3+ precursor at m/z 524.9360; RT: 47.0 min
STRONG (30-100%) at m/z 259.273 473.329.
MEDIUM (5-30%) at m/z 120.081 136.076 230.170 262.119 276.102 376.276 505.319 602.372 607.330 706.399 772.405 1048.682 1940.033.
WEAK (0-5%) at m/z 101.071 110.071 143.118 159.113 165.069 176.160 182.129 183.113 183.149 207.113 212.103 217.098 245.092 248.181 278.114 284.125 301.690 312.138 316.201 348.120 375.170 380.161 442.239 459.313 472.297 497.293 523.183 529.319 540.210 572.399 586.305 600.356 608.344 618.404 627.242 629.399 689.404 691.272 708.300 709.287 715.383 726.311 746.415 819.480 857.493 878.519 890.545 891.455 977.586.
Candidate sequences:
1) FNYDSVM[+15.9949]QVPK[+229.1629] | 0.99
Mods: oxidation on M7 and a TMT 6/10/11-plex tag on K11 | Elemental formula: C68[13C]4H110N15[15N]O21S | Calculated mass: 1571.7857 Da | Mass error: +0.3 ppm | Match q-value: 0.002 | Species: Bacillus subtilis | Observed mass: 1571.786 Da | Order not shown by the fragments: F1-N2, Y3-D4, M7-Q8
Ion assignments:
mz,ion
376.276,y1
473.329,y2
572.399,y3
262.119,b2
540.210,b4
627.242,b5
726.311,b6
245.092,b2-NH3
523.183,b4-NH3
708.300,b6-H2O
709.287,b6-NH3
276.102,int(M[+15.9949]Q)
278.114,int(NY)
375.170,int(VM[+15.9949]Q)
101.071,imm(Q)
120.081,imm(F)
136.076,imm(Y)
230.170,intact tag

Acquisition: The biological material was derived from Bacillus subtilis PY79. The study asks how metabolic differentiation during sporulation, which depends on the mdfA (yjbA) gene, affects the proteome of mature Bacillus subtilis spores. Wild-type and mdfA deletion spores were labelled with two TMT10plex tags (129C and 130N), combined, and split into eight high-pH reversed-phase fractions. Sample conditions: strain: PY79; material: mature spores; extract: high pH reversed-phase peptide fraction; fraction: 2. Proteolytic enzyme: trypsin. Instrument | Orbitrap Fusion.